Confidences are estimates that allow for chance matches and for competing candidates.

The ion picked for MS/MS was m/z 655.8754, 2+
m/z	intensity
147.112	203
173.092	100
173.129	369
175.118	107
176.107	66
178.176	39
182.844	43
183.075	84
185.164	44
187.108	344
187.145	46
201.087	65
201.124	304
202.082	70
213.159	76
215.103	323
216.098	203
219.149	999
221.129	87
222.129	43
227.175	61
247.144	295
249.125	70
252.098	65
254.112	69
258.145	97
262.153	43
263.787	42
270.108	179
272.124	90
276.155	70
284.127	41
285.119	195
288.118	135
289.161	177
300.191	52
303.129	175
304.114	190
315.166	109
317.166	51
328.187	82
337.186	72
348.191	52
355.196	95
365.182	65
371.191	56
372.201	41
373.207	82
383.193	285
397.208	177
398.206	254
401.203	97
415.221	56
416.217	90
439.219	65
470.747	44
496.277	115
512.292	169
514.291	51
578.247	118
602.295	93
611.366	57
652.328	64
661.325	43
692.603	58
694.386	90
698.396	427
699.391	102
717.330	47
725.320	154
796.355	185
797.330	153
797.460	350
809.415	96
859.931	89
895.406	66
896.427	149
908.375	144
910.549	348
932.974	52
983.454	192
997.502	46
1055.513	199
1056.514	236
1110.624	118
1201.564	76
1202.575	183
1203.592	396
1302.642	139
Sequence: EASIIVSVLHSR [secure, 99%]
Formula: C57H99N17O18
Calculated mass: 1309.7354 Da
Error: +0.6 ppm
Bonds covered: 9 of 11
Taxon: Bos taurus
Residues whose order the peaks leave open: E1-A2, L9-H10
Annotation: a2 173.092, y1 175.118, b2-H2O 183.075, b2 201.087, y2 262.153, b3-H2O 270.108, b3 288.118, int. IVS 300.191, a4 373.207, b4-H2O 383.193, b4 401.203, b5-H2O 496.277, y4 512.292, b5 514.291, y5 611.366, y6 698.396, y7 797.460, y8 910.549
Probable co-eluting peptide: VFTNSLVFGTSDRVYEK/3 at m/z 654.67, with y1 147.112, b2 247.144, y2 276.155, b3 348.191, y3 439.219, y5 694.386, y6 809.415, y8 997.502

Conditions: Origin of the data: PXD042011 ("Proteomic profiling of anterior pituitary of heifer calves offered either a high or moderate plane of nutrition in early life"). This sample is of Bos taurus origin. Sample details: material: anterior pituitary; time: 21 weeks of age. The proteins were cleaved with trypsin. For these measurements the instrument was Q Exactive HF and fragmentation was done by HCD.